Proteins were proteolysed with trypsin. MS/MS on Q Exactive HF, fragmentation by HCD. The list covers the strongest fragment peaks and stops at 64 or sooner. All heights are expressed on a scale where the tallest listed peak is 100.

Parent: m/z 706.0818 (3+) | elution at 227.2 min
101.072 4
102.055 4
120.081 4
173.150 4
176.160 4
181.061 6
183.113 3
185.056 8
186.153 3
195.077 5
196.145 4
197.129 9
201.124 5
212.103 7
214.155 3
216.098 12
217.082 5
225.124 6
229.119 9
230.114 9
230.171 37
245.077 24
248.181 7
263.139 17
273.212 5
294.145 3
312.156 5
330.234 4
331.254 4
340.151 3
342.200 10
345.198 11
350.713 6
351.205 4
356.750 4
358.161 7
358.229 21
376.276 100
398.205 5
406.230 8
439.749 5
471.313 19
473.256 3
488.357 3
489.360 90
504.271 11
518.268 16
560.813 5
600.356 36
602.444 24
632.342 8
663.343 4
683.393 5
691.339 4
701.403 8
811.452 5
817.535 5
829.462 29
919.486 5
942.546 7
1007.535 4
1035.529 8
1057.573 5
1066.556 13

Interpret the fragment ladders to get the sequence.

Charge 3+ and m/z 706.0818 put the neutral mass of the precursor at 2115.224 Da.

The y series goes from the C-terminus, and its starting value is water plus a proton (19.018):
y1 376.276: +357.258 = K(+229.16)
y2 489.360: +113.084 = L/I
y3 602.444: +113.084 = L/I
y5 817.535: +215.091 = a gap, perhaps N + T, or Q + S
How far from the last y ion to MH+? 1298.70 = a stretch of undetermined residues

Start at 1.007 (a proton) and follow the b series from the N-terminus:
b1 358.229: +357.222 = Q with the terminal +229.16
b2 471.313: +113.084 = L/I
b3 600.356: +129.043 = E
b4 701.403: +101.047 = T
b5 829.462: +128.059 = Q
b6 942.546: +113.084 = L/I
b7 1057.573: +115.027 = D

Between the cleavages of b 1057.573 and y 817.535, by the precursor mass: 242.13 = a gap, perhaps E + L/I

These steps get as far as [+229.1629]-QLETQLD[242.13 Da][215.091 Da]LLK[+229.1629], leaving the gaps open. Read L as L or I.

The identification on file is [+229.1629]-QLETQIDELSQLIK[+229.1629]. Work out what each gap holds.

242.13 = EL (calculated 242.127)
215.091 = SQ (calculated 215.091)
Calculated mass 2115.219 Da; observed 2115.224 Da.

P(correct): 99%
Interpreted peaks: immonium Q at 101.072, immonium E at 102.055, internal LS-H2O at 183.113, internal LS at 201.124, internal TQ-H2O at 212.103, internal SQ at 216.098, internal DE-CO at 217.082, internal ID at 229.119, internal TQ at 230.114, tag ion at 230.171, internal DE at 245.077, a1 at 330.234, internal IDE-H2O at 340.151, internal IDE at 358.161, b1 at 358.229, y1 at 376.276, b2 at 471.313, y2 at 489.360, b3 at 600.356, y3 at 602.444, b4-H2O at 683.393, b4 at 701.403, b5-H2O at 811.452, y5 at 817.535, b5 at 829.462, b6 at 942.546, b7 at 1057.573